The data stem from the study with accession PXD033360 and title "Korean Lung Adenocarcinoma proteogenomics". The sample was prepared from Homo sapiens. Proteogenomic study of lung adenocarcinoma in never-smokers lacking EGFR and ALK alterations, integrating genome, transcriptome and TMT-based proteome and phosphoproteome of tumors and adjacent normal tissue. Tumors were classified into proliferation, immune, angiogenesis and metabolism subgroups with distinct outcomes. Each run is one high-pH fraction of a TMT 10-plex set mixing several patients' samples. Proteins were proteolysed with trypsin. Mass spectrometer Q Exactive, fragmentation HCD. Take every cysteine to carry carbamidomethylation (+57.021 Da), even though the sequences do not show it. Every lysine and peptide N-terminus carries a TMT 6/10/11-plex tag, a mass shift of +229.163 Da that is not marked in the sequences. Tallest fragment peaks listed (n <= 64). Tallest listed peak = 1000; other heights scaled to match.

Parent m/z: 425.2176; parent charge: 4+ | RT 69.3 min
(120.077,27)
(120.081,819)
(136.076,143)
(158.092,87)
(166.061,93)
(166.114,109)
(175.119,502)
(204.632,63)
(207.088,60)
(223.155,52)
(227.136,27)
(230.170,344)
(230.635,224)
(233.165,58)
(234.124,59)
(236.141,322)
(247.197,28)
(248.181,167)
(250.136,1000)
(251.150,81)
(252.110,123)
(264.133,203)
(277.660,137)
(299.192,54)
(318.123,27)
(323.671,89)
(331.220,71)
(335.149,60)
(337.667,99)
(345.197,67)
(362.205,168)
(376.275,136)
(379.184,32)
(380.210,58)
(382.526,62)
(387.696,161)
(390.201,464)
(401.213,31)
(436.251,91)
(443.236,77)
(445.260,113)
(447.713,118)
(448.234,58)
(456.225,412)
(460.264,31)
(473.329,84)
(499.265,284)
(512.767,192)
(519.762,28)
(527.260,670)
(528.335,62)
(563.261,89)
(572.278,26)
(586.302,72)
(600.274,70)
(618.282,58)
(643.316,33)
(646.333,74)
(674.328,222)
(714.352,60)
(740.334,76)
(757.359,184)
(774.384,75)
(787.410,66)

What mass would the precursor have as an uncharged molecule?
With 1.00728 as the proton mass, (m/z − 1.00728) × 4 = 1696.841 Da.

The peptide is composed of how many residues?
The peptide has 11 residues.

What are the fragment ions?
- y1 +R, 175.119
- y2 +R, 331.220
- y2++, 166.114
- y3 +E, 460.264
- y3++, 230.635
- y6 +NAE, 774.384
- y6++, 387.696
- y7++ +H, 456.225
- y8++ +I, 512.767
- y9++ +F, 586.302
- b1 +C, 390.201
- b2 +H, 527.260
- b2++, 264.133
- b3 +F, 674.328
- b3++, 337.667
- b4 +I, 787.410
- b6++ +HN, 519.762
- y1-NH3, 158.092
- y3-NH3, 443.236
- y4-NH3, 572.278
- y5-NH3, 643.316
- y6-NH3, 757.359
- y6-NH3++, 379.184
- y7-NH3++, 447.713
- a1, 362.205
- a2, 499.265
- a3, 646.333
- internal IH-CO, 223.155
- internal IH, 251.150
- internal HN, 252.110
- imm F, 120.081
- whole tag, 230.170

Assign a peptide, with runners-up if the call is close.
CHFIHNAEERR (confidence 99%)

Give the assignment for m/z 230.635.
m/z 230.635 corresponds to y3++, i.e. the last 3 residues (ERR), charge 2+.